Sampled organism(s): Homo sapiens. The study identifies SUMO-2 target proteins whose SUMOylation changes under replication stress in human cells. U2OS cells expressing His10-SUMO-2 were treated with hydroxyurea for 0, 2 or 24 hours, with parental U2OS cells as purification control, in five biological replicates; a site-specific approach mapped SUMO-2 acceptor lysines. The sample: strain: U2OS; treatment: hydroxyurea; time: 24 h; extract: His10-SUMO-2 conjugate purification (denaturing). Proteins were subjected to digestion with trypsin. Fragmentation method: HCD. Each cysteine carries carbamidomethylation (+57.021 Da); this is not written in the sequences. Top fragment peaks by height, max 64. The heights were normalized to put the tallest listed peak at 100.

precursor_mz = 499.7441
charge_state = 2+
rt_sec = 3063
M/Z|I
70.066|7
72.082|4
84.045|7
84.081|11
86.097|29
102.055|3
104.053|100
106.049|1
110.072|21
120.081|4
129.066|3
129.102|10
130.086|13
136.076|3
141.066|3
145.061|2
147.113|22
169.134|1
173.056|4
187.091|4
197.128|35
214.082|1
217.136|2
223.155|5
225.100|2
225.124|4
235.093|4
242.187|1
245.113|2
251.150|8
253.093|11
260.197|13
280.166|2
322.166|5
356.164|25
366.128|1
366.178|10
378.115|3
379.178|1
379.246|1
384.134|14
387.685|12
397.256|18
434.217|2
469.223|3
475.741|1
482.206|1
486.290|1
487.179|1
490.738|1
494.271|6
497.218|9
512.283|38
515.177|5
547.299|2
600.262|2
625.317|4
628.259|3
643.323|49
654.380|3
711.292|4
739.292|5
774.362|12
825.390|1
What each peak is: 147.11 -> y1 +K; 260.20 -> y2 +I; 397.26 -> y3 +H; 512.28 -> y4 +D; 643.32 -> y5 +M; 322.17 -> y5++; 774.36 -> y6 +M; 387.69 -> y6++; 225.12 -> b2 +[Gln->pyro-Glu]-QL; 356.16 -> b3 +M; 739.29 -> b6 +MDH; 129.10 -> y1-H2O; 130.09 -> y1-NH3; 242.19 -> y2-H2O; 379.25 -> y3-H2O; 494.27 -> y4-H2O; 625.32 -> y5-H2O; 84.05 -> a1; 197.13 -> a2; 711.29 -> a6; 490.74 -> precursor-H2O++; 223.16 -> int HI-CO; 225.10 -> int DH-CO; 251.15 -> int HI; 253.09 -> int DH; 366.18 -> int DHI; 378.12 -> int MMD; 384.13 -> int MDH; 497.22 -> int MDHI; 515.18 -> int MMDH; 84.08 -> imm K-NH3; 86.10 -> imm L/I; 104.05 -> imm M; 110.07 -> imm H
Shortlist:
1) [Gln->pyro-Glu]-QLMMDHIK	0.99
Chemical formula: C43H71N11O12S2
Error: +1.1 ppm
Source protein: Zinc finger protein 532 (ZNF532, Q9HCE3)